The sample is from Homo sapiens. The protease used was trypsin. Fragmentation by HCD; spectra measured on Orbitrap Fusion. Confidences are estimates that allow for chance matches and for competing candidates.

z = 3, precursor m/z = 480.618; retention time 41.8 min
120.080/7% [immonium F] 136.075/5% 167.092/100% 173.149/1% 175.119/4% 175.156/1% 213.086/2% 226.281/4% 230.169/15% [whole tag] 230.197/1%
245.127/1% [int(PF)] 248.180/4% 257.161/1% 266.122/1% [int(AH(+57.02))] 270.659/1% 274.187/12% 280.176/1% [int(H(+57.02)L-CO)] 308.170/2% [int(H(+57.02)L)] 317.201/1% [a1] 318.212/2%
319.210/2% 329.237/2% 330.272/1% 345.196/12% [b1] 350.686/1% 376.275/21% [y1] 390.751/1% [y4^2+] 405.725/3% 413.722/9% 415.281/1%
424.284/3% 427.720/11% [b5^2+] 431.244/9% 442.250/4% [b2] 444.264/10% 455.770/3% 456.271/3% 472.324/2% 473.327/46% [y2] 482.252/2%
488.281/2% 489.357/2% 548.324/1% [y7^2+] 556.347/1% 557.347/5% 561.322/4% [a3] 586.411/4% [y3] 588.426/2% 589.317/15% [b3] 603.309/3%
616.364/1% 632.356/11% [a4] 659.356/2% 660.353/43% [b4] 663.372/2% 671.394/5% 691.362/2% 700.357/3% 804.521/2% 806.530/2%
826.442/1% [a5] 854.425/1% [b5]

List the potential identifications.
(+229.16)-DPFAH(+57.02)LPK(+229.16)
Confidence: 90%
Lower-ranked matches: none found

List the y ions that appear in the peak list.
y1, y2, y3, y4 and y7.

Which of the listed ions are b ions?
b1, b2, b3, b4 and b5.